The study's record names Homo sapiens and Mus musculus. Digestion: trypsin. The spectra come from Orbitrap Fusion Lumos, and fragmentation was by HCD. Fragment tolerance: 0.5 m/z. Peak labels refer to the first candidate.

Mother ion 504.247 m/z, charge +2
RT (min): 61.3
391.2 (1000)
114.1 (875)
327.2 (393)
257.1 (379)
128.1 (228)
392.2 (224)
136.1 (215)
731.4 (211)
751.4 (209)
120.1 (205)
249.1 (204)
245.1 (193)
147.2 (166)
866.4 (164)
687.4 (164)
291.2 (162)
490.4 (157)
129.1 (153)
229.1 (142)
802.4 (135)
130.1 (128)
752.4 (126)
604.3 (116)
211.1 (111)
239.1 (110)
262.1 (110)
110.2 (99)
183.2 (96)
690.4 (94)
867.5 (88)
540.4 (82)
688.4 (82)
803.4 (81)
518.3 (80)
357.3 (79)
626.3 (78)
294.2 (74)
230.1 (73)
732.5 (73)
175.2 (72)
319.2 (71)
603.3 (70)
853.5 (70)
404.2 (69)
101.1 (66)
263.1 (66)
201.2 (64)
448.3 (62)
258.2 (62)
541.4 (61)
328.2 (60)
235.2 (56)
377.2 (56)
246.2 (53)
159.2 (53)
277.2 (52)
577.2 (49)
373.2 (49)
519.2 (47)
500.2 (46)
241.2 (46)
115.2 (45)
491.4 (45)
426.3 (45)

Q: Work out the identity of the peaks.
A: a1 at 114.1 | Imm-F at 120.1 | y1 at 147.2 | a2 at 229.1 | b2-H2O at 239.1 | b2 at 257.1 | y2-NH3 at 277.2 | y2 at 294.2 | y3-H2O at 373.2 | y3 at 391.2 | y3 iso1 at 392.2 | b3 at 404.2 | y4 at 490.4 | y4 iso1 at 491.4 | b4-H2O at 500.2 | b4 at 518.3 | y5 at 604.3 | y6 at 751.4 | y6 iso1 at 752.4 | y7 at 866.4 | y7 iso1 at 867.5

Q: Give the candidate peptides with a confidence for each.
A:
1) (ac)-VDFNVPM(ox)K (good)